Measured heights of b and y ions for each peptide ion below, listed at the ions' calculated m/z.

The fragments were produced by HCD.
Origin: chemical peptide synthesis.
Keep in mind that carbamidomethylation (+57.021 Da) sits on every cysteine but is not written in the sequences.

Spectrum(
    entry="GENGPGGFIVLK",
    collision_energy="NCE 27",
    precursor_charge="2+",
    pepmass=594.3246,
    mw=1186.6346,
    peaks={147.113: (46, "y1"), 187.071: (44, "b2"), 260.197: (78, "y2"), 301.114: (12, "b3"), 358.136: (31, "b4"), 359.265: (42, "y3"), 415.760: (66, "y8²⁺"), 444.271: (21, "y9²⁺"), 472.349: (11, "y4"), 501.293: (23, "y10²⁺"), 619.418: (11, "y5"), 676.439: (18, "y6"), 716.300: (2, "b8"), 733.461: (21, "y7"), 829.384: (4, "b9"), 830.513: (100, "y8"), 887.535: (65, "y9"), 928.452: (10, "b10"), 1001.578: (25, "y10"), 1041.536: (4, "b11")}
)

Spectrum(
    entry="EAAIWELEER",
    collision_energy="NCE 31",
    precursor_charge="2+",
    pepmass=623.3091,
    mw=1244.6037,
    peaks={175.119: (6, "y1"), 201.087: (15, "b2"), 272.124: (26, "b3"), 304.162: (10, "y2"), 385.208: (3, "b4"), 431.209: (3, "y6²⁺"), 433.204: (6, "y3"), 546.288: (18, "y4"), 571.287: (1, "b5"), 675.331: (34, "y5"), 861.410: (100, "y6"), 974.494: (20, "y7"), 1045.531: (15, "y8"), 1116.568: (1, "y9")}
)

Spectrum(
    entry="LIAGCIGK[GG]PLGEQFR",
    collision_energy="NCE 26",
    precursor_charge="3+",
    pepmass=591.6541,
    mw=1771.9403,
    peaks={175.119: (2, "y1"), 227.175: (25, "b2"), 298.213: (3, "b3"), 322.187: (2, "y2"), 423.727: (21, "y7²⁺"), 450.246: (4, "y3"), 515.265: (3, "b5"), 544.796: (4, "y8²⁺"), 569.326: (1, "b10²⁺"), 573.307: (7, "y9²⁺"), 579.289: (3, "y4"), 628.349: (3, "b6"), 629.849: (5, "y10²⁺"), 636.310: (17, "y5"), 709.864: (4, "y11²⁺"), 738.375: (15, "y12²⁺"), 749.394: (5, "y6"), 773.893: (100, "y13²⁺"), 830.435: (11, "y14²⁺"), 846.447: (64, "y7"), 927.508: (5, "b8"), 1088.585: (2, "y8"), 1145.606: (10, "y9"), 1258.690: (1, "y10")}
)

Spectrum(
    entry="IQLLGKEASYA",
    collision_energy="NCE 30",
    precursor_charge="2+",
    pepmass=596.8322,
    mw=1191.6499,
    peaks={242.150: (100, "b2"), 253.118: (17, "y2"), 340.150: (2, "y3"), 355.234: (35, "b3"), 427.261: (1, "b8²⁺"), 468.318: (6, "b4"), 668.325: (4, "y6"), 725.346: (31, "y7"), 782.477: (2, "b7"), 838.430: (32, "y8"), 853.514: (3, "b8"), 940.546: (11, "b9"), 951.515: (53, "y9"), 1079.573: (2, "y10")}
)

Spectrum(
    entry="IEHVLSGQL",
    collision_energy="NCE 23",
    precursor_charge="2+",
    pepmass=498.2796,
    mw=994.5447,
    peaks={132.102: (50, "y1"), 243.134: (25, "b2"), 260.160: (5, "y2"), 317.182: (3, "y3"), 368.703: (5, "b7²⁺"), 377.216: (41, "y7²⁺"), 380.193: (10, "b3"), 404.214: (9, "y4"), 432.732: (53, "b8²⁺"), 479.261: (23, "b4"), 517.298: (4, "y5"), 592.345: (44, "b5"), 679.377: (30, "b6"), 736.399: (23, "b7"), 753.425: (19, "y7"), 864.457: (100, "b8"), 882.468: (4, "y8")}
)

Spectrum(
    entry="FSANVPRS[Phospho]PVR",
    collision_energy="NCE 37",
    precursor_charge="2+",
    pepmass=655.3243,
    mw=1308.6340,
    peaks={175.119: (100, "y1"), 235.108: (23, "b2"), 371.240: (72, "y3"), 420.188: (21, "b4"), 519.256: (7, "b5")}
)

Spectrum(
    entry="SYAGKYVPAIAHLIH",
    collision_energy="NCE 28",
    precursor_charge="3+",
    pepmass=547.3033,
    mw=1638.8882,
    peaks={156.077: (99, "y1"), 251.103: (67, "b2"), 260.156: (17, "y4²⁺"), 269.161: (24, "y2"), 295.674: (25, "y5²⁺"), 322.140: (13, "b3"), 352.216: (27, "y6²⁺"), 382.245: (18, "y3"), 433.724: (12, "b8²⁺"), 436.261: (100, "y8²⁺"), 469.243: (10, "b9²⁺"), 507.256: (9, "b5"), 519.304: (77, "y4"), 561.303: (21, "b11²⁺"), 567.327: (5, "y10²⁺"), 590.341: (56, "y5"), 629.833: (16, "b12²⁺"), 631.374: (6, "y11²⁺"), 659.885: (24, "y12²⁺"), 670.320: (19, "b6"), 686.375: (18, "b13²⁺"), 695.404: (62, "y13²⁺"), 703.425: (23, "y6"), 742.917: (14, "b14²⁺"), 769.388: (50, "b7"), 774.462: (21, "y7"), 871.515: (70, "y8"), 937.478: (47, "b9"), 1050.562: (10, "b10"), 1121.599: (13, "b11"), 1133.647: (7, "y10")}
)